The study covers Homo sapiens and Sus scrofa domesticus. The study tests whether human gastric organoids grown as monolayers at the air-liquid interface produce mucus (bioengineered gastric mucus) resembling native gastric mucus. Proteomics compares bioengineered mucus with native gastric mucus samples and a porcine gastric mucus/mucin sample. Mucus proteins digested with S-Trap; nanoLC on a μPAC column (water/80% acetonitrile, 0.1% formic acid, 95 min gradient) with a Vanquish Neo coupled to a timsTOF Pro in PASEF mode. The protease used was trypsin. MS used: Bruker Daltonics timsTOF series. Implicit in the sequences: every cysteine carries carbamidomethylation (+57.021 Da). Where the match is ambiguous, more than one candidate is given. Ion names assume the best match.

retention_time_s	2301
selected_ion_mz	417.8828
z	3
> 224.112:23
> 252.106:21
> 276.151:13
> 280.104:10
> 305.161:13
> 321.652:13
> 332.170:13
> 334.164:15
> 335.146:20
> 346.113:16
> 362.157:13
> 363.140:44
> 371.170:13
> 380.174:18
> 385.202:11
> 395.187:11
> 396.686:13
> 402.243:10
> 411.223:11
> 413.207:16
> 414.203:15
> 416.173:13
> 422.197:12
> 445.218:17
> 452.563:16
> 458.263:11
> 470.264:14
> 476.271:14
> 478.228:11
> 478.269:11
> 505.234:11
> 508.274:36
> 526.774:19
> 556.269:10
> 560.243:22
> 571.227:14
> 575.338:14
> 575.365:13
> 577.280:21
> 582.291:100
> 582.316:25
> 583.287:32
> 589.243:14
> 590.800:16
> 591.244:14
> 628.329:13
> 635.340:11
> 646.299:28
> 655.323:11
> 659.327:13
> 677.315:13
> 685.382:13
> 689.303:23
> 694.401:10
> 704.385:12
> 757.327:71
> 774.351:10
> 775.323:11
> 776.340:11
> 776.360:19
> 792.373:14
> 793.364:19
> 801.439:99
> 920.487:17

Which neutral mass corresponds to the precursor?
1250.627 Da; that is (m/z − 1.00728) times 3.

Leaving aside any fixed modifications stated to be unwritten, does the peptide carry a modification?
Yes, namely deamidation on Q10.

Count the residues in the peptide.
Peptide length = 11 residues.

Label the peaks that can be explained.
y10-17^2 582.291; y7 801.439; y9^2 526.774; b7 776.360; b7-17^2 380.174; y8-18 920.487; y10^2 590.800; y4 476.271; y5 575.338; y2 276.151; y6 704.385; y4-18 458.263

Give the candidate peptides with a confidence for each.
AQNHPEVSIQ[+0.9840]K
Certainty: 0.99
Other contenders: none close

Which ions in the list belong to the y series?
y2, y4, y5, y6, y7, y9 and y10.

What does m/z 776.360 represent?
m/z 776.360 is b7: the first 7 residues (AQNHPEV), charge 1+.